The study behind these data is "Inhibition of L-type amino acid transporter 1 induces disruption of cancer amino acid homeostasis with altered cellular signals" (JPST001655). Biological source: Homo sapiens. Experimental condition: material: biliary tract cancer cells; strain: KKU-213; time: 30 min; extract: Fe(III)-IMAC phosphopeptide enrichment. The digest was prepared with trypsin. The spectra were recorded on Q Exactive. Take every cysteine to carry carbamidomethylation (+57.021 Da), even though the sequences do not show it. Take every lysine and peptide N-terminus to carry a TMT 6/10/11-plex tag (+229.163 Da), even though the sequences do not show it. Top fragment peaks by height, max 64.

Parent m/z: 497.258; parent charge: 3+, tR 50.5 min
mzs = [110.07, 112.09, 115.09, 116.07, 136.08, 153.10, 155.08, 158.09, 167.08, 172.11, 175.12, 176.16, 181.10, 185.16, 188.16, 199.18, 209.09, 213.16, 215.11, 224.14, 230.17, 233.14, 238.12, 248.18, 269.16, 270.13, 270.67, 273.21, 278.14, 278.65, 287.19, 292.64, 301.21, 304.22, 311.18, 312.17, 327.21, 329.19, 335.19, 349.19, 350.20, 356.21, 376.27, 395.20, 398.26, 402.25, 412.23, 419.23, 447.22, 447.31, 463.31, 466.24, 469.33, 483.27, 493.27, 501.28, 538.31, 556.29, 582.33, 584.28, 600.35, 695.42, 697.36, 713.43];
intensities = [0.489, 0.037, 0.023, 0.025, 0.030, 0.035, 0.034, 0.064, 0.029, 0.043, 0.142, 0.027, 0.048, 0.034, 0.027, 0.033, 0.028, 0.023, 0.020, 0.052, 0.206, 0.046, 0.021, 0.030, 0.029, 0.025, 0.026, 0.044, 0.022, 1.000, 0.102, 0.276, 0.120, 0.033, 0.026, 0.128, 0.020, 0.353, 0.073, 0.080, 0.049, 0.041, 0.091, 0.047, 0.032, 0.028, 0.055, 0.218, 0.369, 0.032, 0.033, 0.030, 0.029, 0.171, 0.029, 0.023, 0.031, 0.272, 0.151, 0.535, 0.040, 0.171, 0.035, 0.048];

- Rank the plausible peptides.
  GCHLLVAT(ph)PGR
Certainty: 99%

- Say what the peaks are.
  175.12 y1, 329.19 y3, 287.19 b1, 447.22 b2, 584.28 b3, 292.64 b3^2, 697.36 b4, 349.19 b4^2, 158.09 y1-17, 215.11 y2-17, 311.18 y3-18, 312.17 y3-17, 412.23 y4-98, 483.27 y5-98, 582.33 y6-98, 695.42 y7-98, 419.23 a2, 556.29 a3, 155.08 int(PG), 185.16 int(LV-28), 213.16 int(LV), 110.07 imm. H, 112.09 imm. R-17, 230.17 whole tag